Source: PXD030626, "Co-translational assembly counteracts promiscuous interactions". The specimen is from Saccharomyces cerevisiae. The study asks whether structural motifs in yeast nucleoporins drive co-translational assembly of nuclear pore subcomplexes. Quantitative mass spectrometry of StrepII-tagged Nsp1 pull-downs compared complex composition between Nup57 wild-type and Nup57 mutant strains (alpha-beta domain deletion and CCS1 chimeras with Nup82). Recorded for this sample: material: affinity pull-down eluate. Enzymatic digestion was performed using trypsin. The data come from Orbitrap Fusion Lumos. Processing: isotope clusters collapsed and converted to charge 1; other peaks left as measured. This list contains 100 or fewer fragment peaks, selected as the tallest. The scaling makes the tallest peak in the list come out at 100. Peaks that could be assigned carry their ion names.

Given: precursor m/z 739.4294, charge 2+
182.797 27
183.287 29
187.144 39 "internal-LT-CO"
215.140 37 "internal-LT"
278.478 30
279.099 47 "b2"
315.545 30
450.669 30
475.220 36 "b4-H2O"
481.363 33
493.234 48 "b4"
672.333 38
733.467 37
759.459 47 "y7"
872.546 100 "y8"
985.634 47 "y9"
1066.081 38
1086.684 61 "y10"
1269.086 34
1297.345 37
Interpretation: YDLTLLIDTVLAK
ID confidence: fairly high
Formula: C69H116N14O21
Explained intensity: 56%
Bonds covered: 5 of 12
Measured neutral mass: 1476.844 Da
Residues the ladder does not order: Y1-D2, I7-K13